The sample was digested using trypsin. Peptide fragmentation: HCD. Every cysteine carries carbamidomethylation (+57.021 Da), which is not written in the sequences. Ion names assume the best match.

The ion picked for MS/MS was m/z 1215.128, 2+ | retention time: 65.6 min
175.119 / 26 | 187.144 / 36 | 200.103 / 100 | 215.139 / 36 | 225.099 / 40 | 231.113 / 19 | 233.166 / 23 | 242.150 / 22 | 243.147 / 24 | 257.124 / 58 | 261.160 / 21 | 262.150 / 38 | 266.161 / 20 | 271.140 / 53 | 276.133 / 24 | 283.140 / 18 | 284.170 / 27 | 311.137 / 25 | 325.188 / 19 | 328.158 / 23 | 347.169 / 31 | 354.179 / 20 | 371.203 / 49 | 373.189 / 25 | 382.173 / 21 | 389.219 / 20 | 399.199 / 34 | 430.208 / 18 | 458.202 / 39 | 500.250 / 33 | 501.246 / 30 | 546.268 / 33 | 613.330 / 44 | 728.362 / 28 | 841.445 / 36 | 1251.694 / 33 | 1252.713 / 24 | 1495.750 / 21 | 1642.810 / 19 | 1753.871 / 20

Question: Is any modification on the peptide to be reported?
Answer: The answer is no.

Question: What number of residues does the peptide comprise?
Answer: 22 residues long.

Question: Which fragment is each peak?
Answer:
- 284.17: y2 +HK
- 371.20: y3 +S
- 500.25: y4 +E
- 613.33: y5 +L
- 728.36: y6 +D
- 841.45: y7 +L
- 1251.69: y11
- 1495.75: y13 +DE
- 1642.81: y14 +F
- 200.10: b3 +AAG
- 271.14: b4 +A
- 399.20: b5 +Q
- 546.27: b6 +F
- 266.16: y2-H2O
- 354.18: y3-NH3
- 1753.87: y15-NH3
- 382.17: b5-NH3
- 243.15: a4
- 187.14: internal-TL-CO
- 215.14: internal-TL
- 225.10: internal-SH
- 233.17: internal-FI-CO
- 242.15: internal-IQ
- 257.12: internal-GAQ
- 261.16: internal-FI
- 276.13: internal-QF
- 347.17: internal-AQF
- 389.22: internal-QFI

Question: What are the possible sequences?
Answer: AAGAQFIQFDEPTLVLDLESHK
ID confidence: strong, 90%

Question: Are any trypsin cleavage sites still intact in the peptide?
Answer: No site was missed.